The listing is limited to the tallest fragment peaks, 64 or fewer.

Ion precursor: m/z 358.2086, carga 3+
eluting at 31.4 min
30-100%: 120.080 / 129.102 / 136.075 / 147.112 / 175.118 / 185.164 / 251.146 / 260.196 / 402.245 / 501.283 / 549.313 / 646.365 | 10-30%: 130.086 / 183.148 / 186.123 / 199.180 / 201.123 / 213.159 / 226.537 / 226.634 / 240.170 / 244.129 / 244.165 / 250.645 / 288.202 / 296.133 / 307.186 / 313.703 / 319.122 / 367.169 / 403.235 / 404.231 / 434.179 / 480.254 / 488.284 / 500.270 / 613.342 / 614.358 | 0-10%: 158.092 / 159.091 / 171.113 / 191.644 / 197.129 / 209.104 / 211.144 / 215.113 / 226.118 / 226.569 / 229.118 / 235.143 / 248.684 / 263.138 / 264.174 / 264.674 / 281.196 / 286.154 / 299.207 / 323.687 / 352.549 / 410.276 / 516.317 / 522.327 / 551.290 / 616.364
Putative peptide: SAHAIAYVIK (99%)
Share of listed intensity explained: 30%
Cleavages seen: 6 of 9
Protein's organism: Fervidobacterium pennivorans
Neutral mass: 1071.604 Da
Specificity: one end was not made by the enzyme
Residues whose order the peaks leave open: S1-H3, Y7-V8
Assigned peaks: 147.11 y1, 260.20 y2, 522.33 y4, 296.13 b3, 367.17 b4, 480.25 b5, 551.29 b6, 129.10 y1-H2O, 130.09 y1-NH3, 136.08 Y immonium

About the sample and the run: Taxon: Fervidobacterium pennivorans DSM 9078. Proteolysis was carried out with trypsin. The instrument used was Orbitrap Exploris 480.